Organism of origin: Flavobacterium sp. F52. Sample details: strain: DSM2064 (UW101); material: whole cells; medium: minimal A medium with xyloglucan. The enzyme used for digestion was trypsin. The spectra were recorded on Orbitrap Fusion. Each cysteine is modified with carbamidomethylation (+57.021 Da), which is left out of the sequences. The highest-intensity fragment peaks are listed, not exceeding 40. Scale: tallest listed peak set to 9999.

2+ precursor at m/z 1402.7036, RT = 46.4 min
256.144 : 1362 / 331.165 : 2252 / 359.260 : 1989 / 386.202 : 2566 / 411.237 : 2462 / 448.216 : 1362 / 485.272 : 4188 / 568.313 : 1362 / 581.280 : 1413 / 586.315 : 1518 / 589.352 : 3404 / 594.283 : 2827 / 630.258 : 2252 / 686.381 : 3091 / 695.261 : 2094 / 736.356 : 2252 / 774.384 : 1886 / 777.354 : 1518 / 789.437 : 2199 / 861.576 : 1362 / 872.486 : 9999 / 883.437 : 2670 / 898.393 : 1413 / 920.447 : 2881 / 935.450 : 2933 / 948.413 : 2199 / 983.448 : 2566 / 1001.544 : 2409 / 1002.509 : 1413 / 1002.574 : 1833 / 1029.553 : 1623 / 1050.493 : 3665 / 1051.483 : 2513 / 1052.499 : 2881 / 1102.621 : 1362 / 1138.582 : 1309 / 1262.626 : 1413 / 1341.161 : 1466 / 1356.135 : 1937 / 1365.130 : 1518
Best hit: GLFEFNNLDPISIDEVEPWTEIVK 90%
Molecular formula: C130H194N28O41
Theoretical neutral mass: 2803.3956 Da
Precursor mass error: -1.1 ppm
Order not fixed by the main ion series: G1-F5, N6-L8, P10-V16, P18-W19, T20-E21, I22-K24
Identified fragments:
359.26: y3
589.35: y5
872.49: y7
1001.54: y8
594.28: b5
935.45: b8
1050.49: b9